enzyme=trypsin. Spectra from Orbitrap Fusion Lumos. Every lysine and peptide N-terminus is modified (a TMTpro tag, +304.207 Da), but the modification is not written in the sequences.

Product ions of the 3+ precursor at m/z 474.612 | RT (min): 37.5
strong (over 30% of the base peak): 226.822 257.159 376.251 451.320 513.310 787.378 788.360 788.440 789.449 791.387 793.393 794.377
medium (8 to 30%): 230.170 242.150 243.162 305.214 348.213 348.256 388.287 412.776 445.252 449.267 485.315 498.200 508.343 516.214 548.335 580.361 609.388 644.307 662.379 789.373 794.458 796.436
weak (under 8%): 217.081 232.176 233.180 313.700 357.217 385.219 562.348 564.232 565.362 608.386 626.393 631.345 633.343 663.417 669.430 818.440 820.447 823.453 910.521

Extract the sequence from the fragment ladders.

Charge 3+ and m/z 474.612 put the neutral mass of the precursor at 1420.814 Da.

Stepping through the y ions from the C-terminus, beginning from water plus a proton (19.018):
y1 451.320: +432.302 = K(+304.21)
y2 580.361: +129.041 = E
y4 796.436: +216.075 = a gap that fits C + L/I, or D + T, or E + S (order open)
Subtracting the last y ion from MH+: 625.39 = a stretch that the mass alone does not identify

Series: b; read from: N-terminus; start: a proton (1.007):
b1 376.251: +375.244 = A with the terminal +304.21
b2 513.310: +137.059 = H
b3 626.393: +113.083 = L/I

Combined: AHL{216.075}EK. These steps give only the mass of each gap. Each L may be isoleucine.

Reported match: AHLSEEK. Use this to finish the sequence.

Gap 216.075 -> SE (216.075)
The whole peptide comes to 1420.817 Da, against 1420.814 measured.

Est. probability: 99%
Peak assignments:
257.159,b2++
305.214,intact tag
313.700,b3++
348.213,b4-H2O++
348.256,a1
357.217,b4++
376.251,b1
451.320,y1
485.315,a2
513.310,b2
562.348,y2-H2O
580.361,y2
608.386,b3-H2O
626.393,b3
796.436,y4